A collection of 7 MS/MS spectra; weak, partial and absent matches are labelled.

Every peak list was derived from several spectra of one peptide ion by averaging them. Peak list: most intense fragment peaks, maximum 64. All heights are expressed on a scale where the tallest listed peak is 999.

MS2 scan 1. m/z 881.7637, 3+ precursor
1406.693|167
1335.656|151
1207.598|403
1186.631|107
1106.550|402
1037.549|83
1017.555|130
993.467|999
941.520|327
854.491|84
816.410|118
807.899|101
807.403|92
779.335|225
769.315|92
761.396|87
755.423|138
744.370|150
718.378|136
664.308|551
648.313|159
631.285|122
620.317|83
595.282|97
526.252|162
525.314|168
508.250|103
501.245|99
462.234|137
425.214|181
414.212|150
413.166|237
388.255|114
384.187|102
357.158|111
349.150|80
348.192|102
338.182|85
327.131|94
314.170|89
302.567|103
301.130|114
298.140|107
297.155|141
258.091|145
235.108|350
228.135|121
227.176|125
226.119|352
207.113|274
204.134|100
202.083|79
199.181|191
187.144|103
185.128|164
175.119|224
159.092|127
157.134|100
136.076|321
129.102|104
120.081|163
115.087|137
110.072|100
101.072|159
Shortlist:
  AYLNWLYSPQ(deam)AQTIITDYYYR (confidence 60%)
  AYLN(deam)WLYSPQAQTIITDYYYR (confidence 35%)
Peak labels for the leading candidate:
1406.693|167 <y11>
1335.656|151 <y10>
1207.598|403 <y9>
1186.631|107 <none>
1106.550|402 <y8>
1037.549|83 <none>
1017.555|130 <none>
993.467|999 <y7>
941.520|327 <none>
854.491|84 <none>
816.410|118 <none>
807.899|101 <y13-H2O(2+)>
807.403|92 <none>
779.335|225 <y5>
769.315|92 <none>
761.396|87 <b6>
755.423|138 <none>
744.370|150 <b6-NH3>
718.378|136 <none>
664.308|551 <y4>
648.313|159 <b5>
631.285|122 <b5-NH3>
620.317|83 <a5>
595.282|97 <none>
526.252|162 <none>
525.314|168 <none>
508.250|103 <none>
501.245|99 <y3>
462.234|137 <b4>
425.214|181 <none>
414.212|150 <int(LNW)>
413.166|237 <none>
388.255|114 <none>
384.187|102 <none>
357.158|111 <none>
349.150|80 <none>
348.192|102 <b3>
338.182|85 <y2>
327.131|94 <int(YY)>
314.170|89 <none>
302.567|103 <none>
301.130|114 <int(NW)>
298.140|107 <int(PQ(deam)A)>
297.155|141 <none>
258.091|145 <none>
235.108|350 <b2>
228.135|121 <int(LN)>
227.176|125 <int(II)>
226.119|352 <none>
207.113|274 <a2>
204.134|100 <none>
202.083|79 <none>
199.181|191 <int(II-CO)>
187.144|103 <none>
185.128|164 <none>
175.119|224 <y1>
159.092|127 <imm(W)>
157.134|100 <none>
136.076|321 <imm(Y)>
129.102|104 <none>
120.081|163 <none>
115.087|137 <none>
110.072|100 <none>
101.072|159 <imm(Q)>

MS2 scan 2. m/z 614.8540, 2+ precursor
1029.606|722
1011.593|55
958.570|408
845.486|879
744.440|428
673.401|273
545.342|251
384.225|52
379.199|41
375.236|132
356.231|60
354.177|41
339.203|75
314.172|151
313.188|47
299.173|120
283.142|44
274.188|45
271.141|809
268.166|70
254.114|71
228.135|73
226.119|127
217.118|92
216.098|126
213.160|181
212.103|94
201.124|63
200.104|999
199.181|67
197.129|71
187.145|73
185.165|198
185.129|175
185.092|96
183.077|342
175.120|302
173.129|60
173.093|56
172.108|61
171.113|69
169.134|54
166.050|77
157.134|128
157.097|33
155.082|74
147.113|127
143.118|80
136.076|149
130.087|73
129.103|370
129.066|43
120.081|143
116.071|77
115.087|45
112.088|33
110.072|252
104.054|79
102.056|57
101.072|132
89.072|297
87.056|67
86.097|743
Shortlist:
  AQALTAQGITVR (confidence 99%)
Peak labels:
1029.606|722 <y10>
1011.593|55 <y10-H2O>
958.570|408 <y9>
845.486|879 <y8>
744.440|428 <y7>
673.401|273 <y6>
545.342|251 <y5>
384.225|52 <b4>
379.199|41 <none>
375.236|132 <y3>
356.231|60 <a4>
354.177|41 <none>
339.203|75 <none>
314.172|151 <none>
313.188|47 <int(QAL)>
299.173|120 <int(QGI)>
283.142|44 <none>
274.188|45 <y2>
271.141|809 <b3>
268.166|70 <none>
254.114|71 <b3-NH3>
228.135|73 <none>
226.119|127 <none>
217.118|92 <none>
216.098|126 <none>
213.160|181 <none>
212.103|94 <none>
201.124|63 <int(TV)>
200.104|999 <b2>
199.181|67 <none>
197.129|71 <none>
187.145|73 <none>
185.165|198 <none>
185.129|175 <int(AL)>
185.092|96 <none>
183.077|342 <b2-NH3>
175.120|302 <y1>
173.129|60 <int(TV-CO)>
173.093|56 <int(TA)>
172.108|61 <a2>
171.113|69 <int(GI)>
169.134|54 <none>
166.050|77 <none>
157.134|128 <int(AL-CO)>
157.097|33 <none>
155.082|74 <int(TA-H2O)>
147.113|127 <none>
143.118|80 <int(GI-CO)>
136.076|149 <none>
130.087|73 <none>
129.103|370 <none>
129.066|43 <none>
120.081|143 <none>
116.071|77 <none>
115.087|45 <none>
112.088|33 <imm(R-NH3)>
110.072|252 <none>
104.054|79 <none>
102.056|57 <none>
101.072|132 <imm(Q)>
89.072|297 <none>
87.056|67 <none>
86.097|743 <imm(L/I)>

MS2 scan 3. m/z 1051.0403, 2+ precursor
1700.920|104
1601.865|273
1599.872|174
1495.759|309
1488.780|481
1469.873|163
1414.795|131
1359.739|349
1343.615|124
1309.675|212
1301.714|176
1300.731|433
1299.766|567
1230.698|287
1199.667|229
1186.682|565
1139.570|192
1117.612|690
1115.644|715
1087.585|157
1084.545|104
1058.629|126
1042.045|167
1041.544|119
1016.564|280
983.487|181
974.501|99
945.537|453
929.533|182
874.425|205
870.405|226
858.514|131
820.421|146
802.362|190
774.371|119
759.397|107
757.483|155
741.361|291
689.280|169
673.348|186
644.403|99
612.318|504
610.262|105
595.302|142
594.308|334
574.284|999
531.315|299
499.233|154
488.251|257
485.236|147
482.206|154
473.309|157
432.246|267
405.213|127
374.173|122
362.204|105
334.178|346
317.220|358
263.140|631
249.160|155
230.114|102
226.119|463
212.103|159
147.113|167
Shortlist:
  C(pyrocam)IN(deam)KLEEITSGDLIVDGLK (confidence 99%)
Peak labels:
1700.920|104 <none>
1601.865|273 <y15>
1599.872|174 <none>
1495.759|309 <none>
1488.780|481 <y14>
1469.873|163 <none>
1414.795|131 <none>
1359.739|349 <y13>
1343.615|124 <none>
1309.675|212 <none>
1301.714|176 <none>
1300.731|433 <none>
1299.766|567 <none>
1230.698|287 <y12>
1199.667|229 <none>
1186.682|565 <none>
1139.570|192 <none>
1117.612|690 <y11>
1115.644|715 <none>
1087.585|157 <none>
1084.545|104 <none>
1058.629|126 <none>
1042.045|167 <p-H2O(2+)>
1041.544|119 <none>
1016.564|280 <y10>
983.487|181 <none>
974.501|99 <none>
945.537|453 <none>
929.533|182 <y9>
874.425|205 <none>
870.405|226 <none>
858.514|131 <none>
820.421|146 <none>
802.362|190 <none>
774.371|119 <none>
759.397|107 <none>
757.483|155 <y7>
741.361|291 <none>
689.280|169 <none>
673.348|186 <none>
644.403|99 <y6>
612.318|504 <none>
610.262|105 <none>
595.302|142 <none>
594.308|334 <none>
574.284|999 <none>
531.315|299 <y5>
499.233|154 <none>
488.251|257 <none>
485.236|147 <none>
482.206|154 <b4-H2O>
473.309|157 <none>
432.246|267 <y4>
405.213|127 <none>
374.173|122 <none>
362.204|105 <none>
334.178|346 <none>
317.220|358 <y3>
263.140|631 <none>
249.160|155 <none>
230.114|102 <none>
226.119|463 <none>
212.103|159 <none>
147.113|167 <y1>

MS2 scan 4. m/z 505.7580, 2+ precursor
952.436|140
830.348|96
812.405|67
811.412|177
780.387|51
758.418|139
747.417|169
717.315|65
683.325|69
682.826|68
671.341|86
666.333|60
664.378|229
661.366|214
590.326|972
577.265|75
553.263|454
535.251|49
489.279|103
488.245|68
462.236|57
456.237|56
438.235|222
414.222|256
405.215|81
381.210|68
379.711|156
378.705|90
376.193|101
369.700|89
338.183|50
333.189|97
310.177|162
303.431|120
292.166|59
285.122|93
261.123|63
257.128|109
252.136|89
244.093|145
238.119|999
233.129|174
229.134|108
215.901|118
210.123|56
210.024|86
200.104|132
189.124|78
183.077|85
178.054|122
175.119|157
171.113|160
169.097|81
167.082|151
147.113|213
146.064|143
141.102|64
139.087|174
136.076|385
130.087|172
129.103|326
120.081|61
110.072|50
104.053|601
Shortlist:
  AQM(ox)GGLVYR (confidence 99%)
Peak labels:
952.436|140 <none>
830.348|96 <none>
812.405|67 <y7 isotope>
811.412|177 <y7>
780.387|51 <none>
758.418|139 <none>
747.417|169 <y7-CH4SO>
717.315|65 <none>
683.325|69 <none>
682.826|68 <none>
671.341|86 <none>
666.333|60 <none>
664.378|229 <y6>
661.366|214 <none>
590.326|972 <y5-NH3>
577.265|75 <none>
553.263|454 <none>
535.251|49 <none>
489.279|103 <none>
488.245|68 <none>
462.236|57 <none>
456.237|56 <none>
438.235|222 <none>
414.222|256 <none>
405.215|81 <none>
381.210|68 <none>
379.711|156 <none>
378.705|90 <none>
376.193|101 <none>
369.700|89 <none>
338.183|50 <y2>
333.189|97 <none>
310.177|162 <none>
303.431|120 <none>
292.166|59 <none>
285.122|93 <none>
261.123|63 <none>
257.128|109 <none>
252.136|89 <none>
244.093|145 <none>
238.119|999 <none>
233.129|174 <none>
229.134|108 <none>
215.901|118 <none>
210.123|56 <none>
210.024|86 <none>
200.104|132 <b2>
189.124|78 <none>
183.077|85 <b2-NH3>
178.054|122 <none>
175.119|157 <y1>
171.113|160 <none>
169.097|81 <none>
167.082|151 <none>
147.113|213 <none>
146.064|143 <none>
141.102|64 <none>
139.087|174 <none>
136.076|385 <imm(Y)>
130.087|172 <none>
129.103|326 <none>
120.081|61 <none>
110.072|50 <none>
104.053|601 <imm(M)>

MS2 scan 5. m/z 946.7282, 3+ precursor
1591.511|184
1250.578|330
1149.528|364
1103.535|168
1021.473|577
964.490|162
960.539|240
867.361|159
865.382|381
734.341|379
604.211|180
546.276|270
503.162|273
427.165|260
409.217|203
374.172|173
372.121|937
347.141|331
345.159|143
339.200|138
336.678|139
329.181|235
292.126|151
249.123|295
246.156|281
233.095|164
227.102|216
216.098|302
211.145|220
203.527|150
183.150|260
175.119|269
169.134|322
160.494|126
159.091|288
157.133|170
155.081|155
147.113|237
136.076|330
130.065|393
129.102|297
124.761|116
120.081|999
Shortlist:
  C(pyrocam)DLMTN(deam)MVFEFTDTQGVMGMHYAR (confidence 99%)
Peak labels:
1591.511|184 <none>
1250.578|330 <y11>
1149.528|364 <y10>
1103.535|168 <none>
1021.473|577 <y9>
964.490|162 <none>
960.539|240 <none>
867.361|159 <none>
865.382|381 <y7>
734.341|379 <y6>
604.211|180 <b5>
546.276|270 <y4>
503.162|273 <b4>
427.165|260 <none>
409.217|203 <y3>
374.172|173 <none>
372.121|937 <b3>
347.141|331 <none>
345.159|143 <int(GVMG)>
339.200|138 <none>
336.678|139 <none>
329.181|235 <none>
292.126|151 <none>
249.123|295 <int(FT)>
246.156|281 <y2>
233.095|164 <int(MT)>
227.102|216 <none>
216.098|302 <none>
211.145|220 <none>
203.527|150 <none>
183.150|260 <none>
175.119|269 <y1>
169.134|322 <none>
160.494|126 <none>
159.091|288 <none>
157.133|170 <none>
155.081|155 <none>
147.113|237 <none>
136.076|330 <imm(Y)>
130.065|393 <none>
129.102|297 <none>
124.761|116 <none>
120.081|999 <imm(F)>

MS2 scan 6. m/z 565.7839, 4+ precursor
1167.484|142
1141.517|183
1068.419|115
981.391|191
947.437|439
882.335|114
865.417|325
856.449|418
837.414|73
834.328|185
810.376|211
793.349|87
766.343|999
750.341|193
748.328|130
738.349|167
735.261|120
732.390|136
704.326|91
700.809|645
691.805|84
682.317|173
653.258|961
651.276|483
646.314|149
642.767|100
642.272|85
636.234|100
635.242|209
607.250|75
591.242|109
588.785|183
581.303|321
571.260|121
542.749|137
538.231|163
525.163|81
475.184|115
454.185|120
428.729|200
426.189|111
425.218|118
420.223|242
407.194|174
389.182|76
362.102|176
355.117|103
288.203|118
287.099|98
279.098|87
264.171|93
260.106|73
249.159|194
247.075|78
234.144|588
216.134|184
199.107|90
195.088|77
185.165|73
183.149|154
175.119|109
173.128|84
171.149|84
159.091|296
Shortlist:
  DAHTIGTRPDNGMLSLGVSYR (confidence 60%)
Peak labels:
1167.484|142 <none>
1141.517|183 <none>
1068.419|115 <none>
981.391|191 <none>
947.437|439 <none>
882.335|114 <none>
865.417|325 <none>
856.449|418 <none>
837.414|73 <none>
834.328|185 <none>
810.376|211 <none>
793.349|87 <none>
766.343|999 <none>
750.341|193 <none>
748.328|130 <none>
738.349|167 <none>
735.261|120 <none>
732.390|136 <none>
704.326|91 <none>
700.809|645 <none>
691.805|84 <none>
682.317|173 <none>
653.258|961 <none>
651.276|483 <none>
646.314|149 <y18(3+)>
642.767|100 <none>
642.272|85 <none>
636.234|100 <none>
635.242|209 <none>
607.250|75 <none>
591.242|109 <none>
588.785|183 <none>
581.303|321 <y5>
571.260|121 <none>
542.749|137 <none>
538.231|163 <none>
525.163|81 <none>
475.184|115 <none>
454.185|120 <none>
428.729|200 <none>
426.189|111 <none>
425.218|118 <y3>
420.223|242 <none>
407.194|174 <y3-H2O>
389.182|76 <none>
362.102|176 <none>
355.117|103 <none>
288.203|118 <none>
287.099|98 <none>
279.098|87 <none>
264.171|93 <none>
260.106|73 <none>
249.159|194 <none>
247.075|78 <none>
234.144|588 <none>
216.134|184 <none>
199.107|90 <none>
195.088|77 <none>
185.165|73 <none>
183.149|154 <none>
175.119|109 <y1>
173.128|84 <none>
171.149|84 <none>
159.091|296 <none>

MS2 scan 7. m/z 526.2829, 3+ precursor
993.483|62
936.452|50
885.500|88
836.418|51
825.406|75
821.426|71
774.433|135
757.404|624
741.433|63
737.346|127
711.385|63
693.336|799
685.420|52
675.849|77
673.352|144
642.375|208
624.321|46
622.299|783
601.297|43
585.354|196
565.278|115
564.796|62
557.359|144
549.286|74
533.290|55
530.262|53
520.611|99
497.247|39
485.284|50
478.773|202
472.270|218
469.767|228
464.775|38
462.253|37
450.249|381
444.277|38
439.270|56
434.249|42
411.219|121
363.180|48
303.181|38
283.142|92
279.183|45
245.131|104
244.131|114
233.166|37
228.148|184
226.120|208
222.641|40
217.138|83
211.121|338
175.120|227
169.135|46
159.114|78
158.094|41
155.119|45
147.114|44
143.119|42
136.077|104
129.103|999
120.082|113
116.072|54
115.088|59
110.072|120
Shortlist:
  ARPFIGDKAGNFQR (confidence 99%)
Peak labels:
993.483|62 <none>
936.452|50 <none>
885.500|88 <b8>
836.418|51 <none>
825.406|75 <none>
821.426|71 <none>
774.433|135 <none>
757.404|624 <b7>
741.433|63 <none>
737.346|127 <none>
711.385|63 <none>
693.336|799 <none>
685.420|52 <none>
675.849|77 <none>
673.352|144 <none>
642.375|208 <b6>
624.321|46 <none>
622.299|783 <none>
601.297|43 <none>
585.354|196 <b5>
565.278|115 <none>
564.796|62 <none>
557.359|144 <a5>
549.286|74 <none>
533.290|55 <none>
530.262|53 <int(PFIGD)>
520.611|99 <p-NH3(3+)>
497.247|39 <none>
485.284|50 <none>
478.773|202 <b9(2+)>
472.270|218 <b4>
469.767|228 <b9-H2O(2+)>
464.775|38 <none>
462.253|37 <none>
450.249|381 <y3>
444.277|38 <a4>
439.270|56 <none>
434.249|42 <b8-H2O(2+)>
411.219|121 <none>
363.180|48 <none>
303.181|38 <y2>
283.142|92 <none>
279.183|45 <none>
245.131|104 <int(PF)>
244.131|114 <int(DK)>
233.166|37 <none>
228.148|184 <b2>
226.120|208 <none>
222.641|40 <none>
217.138|83 <int(PF-CO)>
211.121|338 <b2-NH3>
175.120|227 <y1>
169.135|46 <none>
159.114|78 <none>
158.094|41 <y1-NH3>
155.119|45 <none>
147.114|44 <none>
143.119|42 <none>
136.077|104 <none>
129.103|999 <none>
120.082|113 <imm(F)>
116.072|54 <none>
115.088|59 <none>
110.072|120 <none>

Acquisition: In terms of species, the sample is from Escherichia coli. Fragmentation: HCD.